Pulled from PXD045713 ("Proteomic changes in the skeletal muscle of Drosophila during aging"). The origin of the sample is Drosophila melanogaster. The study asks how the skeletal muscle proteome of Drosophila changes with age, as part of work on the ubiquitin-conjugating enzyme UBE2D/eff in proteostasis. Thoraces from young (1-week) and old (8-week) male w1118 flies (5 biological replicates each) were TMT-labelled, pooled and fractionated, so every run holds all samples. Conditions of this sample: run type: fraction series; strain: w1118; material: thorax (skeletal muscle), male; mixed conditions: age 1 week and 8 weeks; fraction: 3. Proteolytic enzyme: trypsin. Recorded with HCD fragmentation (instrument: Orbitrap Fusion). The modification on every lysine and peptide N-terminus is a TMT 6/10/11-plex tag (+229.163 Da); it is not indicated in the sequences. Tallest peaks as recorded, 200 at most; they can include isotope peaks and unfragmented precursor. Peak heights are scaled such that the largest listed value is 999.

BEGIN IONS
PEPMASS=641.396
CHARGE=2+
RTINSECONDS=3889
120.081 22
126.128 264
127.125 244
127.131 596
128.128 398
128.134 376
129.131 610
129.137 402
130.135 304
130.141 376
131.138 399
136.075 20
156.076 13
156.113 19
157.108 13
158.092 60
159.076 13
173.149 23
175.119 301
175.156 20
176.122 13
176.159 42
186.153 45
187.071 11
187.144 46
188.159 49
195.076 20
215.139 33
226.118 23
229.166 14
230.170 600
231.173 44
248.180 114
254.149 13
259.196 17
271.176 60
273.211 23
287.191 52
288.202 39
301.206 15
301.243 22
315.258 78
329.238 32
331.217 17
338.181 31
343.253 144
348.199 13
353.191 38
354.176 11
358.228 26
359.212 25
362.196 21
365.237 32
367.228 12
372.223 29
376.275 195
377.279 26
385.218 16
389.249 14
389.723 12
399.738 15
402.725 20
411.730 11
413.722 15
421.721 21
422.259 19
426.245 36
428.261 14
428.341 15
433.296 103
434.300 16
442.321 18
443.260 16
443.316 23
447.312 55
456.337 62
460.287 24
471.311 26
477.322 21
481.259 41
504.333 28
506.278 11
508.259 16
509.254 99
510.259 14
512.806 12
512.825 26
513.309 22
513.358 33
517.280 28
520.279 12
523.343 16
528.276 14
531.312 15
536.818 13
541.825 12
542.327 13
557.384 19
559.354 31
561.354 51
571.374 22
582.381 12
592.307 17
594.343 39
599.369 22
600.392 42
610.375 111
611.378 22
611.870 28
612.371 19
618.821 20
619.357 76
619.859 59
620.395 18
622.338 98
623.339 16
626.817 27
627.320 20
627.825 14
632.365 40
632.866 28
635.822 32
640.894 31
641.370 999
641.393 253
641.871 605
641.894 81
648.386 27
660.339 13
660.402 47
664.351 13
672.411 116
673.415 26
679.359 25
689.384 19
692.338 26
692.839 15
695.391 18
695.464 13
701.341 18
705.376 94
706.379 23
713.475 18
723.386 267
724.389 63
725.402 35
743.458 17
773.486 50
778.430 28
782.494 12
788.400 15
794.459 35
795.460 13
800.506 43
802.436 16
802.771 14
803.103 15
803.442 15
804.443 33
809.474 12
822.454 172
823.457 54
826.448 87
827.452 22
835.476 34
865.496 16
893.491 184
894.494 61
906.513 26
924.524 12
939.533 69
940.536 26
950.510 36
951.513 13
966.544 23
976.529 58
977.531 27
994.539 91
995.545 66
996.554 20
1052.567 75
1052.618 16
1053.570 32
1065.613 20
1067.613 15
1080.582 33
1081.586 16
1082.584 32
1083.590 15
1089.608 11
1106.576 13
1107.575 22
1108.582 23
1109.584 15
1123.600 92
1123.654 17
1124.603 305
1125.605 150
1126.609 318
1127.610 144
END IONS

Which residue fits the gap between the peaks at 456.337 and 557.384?
Observed 101.047, residue mass 101.048, matched to threonine (T).

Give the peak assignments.
126.13: reporter | 127.13: reporter | 127.13: reporter | 128.13: reporter | 128.13: reporter | 129.13: reporter | 129.14: reporter | 130.14: reporter | 130.14: reporter | 131.14: reporter | 136.08: immonium Y | 230.17: cleaved tag | 231.17: cleaved tag isotope | 315.26: a1 | 343.25: b1 | 376.28: y1 | 377.28: y1 isotope | 428.34: a2 | 447.31: y2 | 456.34: b2 | 557.38: b3 | 610.38: y3 | 611.38: y3 isotope | 641.39: parent++ | 641.89: parent++ isotope | 672.41: b4 | 673.42: b4 isotope | 725.40: y4 | 826.45: y5 | 827.45: y5 isotope | 835.48: b5 | 906.51: b6 | 939.53: y6 | 940.54: y6 isotope

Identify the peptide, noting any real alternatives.
LITDYAK
Confidence in the match: 0.99